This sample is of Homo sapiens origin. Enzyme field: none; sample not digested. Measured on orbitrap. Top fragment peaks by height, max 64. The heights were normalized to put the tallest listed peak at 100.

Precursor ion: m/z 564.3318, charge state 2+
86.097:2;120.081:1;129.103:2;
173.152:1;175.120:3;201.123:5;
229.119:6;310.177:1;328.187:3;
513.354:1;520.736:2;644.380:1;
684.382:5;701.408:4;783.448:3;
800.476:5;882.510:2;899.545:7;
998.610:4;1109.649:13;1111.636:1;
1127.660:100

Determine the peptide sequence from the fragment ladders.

With m/z 564.3318 and charge 2+, the precursor has a neutral mass of 1126.649 Da.

Reading the y ions from the C-terminus, with water plus a proton (19.018) as the start:
y1 175.120: +156.102 = R
y 644.380: +469.260 = a gap (residues unknown)
y 701.408: +57.028 = G
y 800.476: +99.068 = V
y 899.545: +99.069 = V
y 998.610: +99.065 = V
The last y ion falls 129.05 short of MH+, which corresponds to E

The b ladder begins at 1.007 (a proton) and is read from the N-terminus:
b2 229.119: +228.112 = a gap that fits D + L/I, or E + V, or M + P (order open)
b3 328.187: +99.068 = V

These singly charged ions give only part of the sequence: EVVVG[469.260]R.

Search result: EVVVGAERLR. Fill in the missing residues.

The gap of 469.260 is AERL, calculated 469.265.
The peptide's calculated mass is 1126.646 Da.

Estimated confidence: 0.99
Fragment assignments:
* 86.097 = immonium L/I
* 175.120 = y1
* 201.123 = a2
* 229.119 = b2
* 310.177 = b3-H2O
* 328.187 = b3
* 644.380 = y5
* 684.382 = y6-NH3
* 701.408 = y6
* 783.448 = y7-NH3
* 800.476 = y7
* 882.510 = y8-NH3
* 899.545 = y8
* 998.610 = y9
* 1127.660 = precursor